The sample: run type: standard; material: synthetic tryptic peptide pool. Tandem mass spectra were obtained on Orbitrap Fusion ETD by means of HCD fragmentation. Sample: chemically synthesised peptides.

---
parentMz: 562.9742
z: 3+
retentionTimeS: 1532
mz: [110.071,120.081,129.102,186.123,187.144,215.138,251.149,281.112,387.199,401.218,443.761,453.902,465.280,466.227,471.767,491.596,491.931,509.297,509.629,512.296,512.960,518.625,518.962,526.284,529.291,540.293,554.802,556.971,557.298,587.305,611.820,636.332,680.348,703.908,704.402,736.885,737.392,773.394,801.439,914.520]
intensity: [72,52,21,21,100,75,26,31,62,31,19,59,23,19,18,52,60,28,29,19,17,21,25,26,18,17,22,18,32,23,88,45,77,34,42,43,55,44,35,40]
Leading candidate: TLIHHQAIHGIGKFD
Probability: 99%
Modifications: none | Calculated monoisotopic mass: 1685.9002 Da | Error: +0.4 ppm | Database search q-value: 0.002 | Specificity: one end was not made by the enzyme
Interpreted peaks: y2+ (281.11); y4+ (466.23); y6+ (636.33); y7+ (773.39); y7++ (387.20); y11++ (611.82); y12++ (680.35); y12+++ (453.90); y13++ (736.89); y13+++ (491.60); y14+++ (529.29); b2+ (215.14); b4+ (465.28); b7+ (801.44); b7++ (401.22); b8+ (914.52); b9++ (526.28); b10++ (554.80); b13++ (703.91); a2+ (187.14); precursor-H2O+++ (556.97); precursor-NH3+++ (557.30); int(GK) (186.12); int(IH) (251.15); imm H (110.07); imm F (120.08); y13+++ 13C (491.93); y13++ 13C (737.39)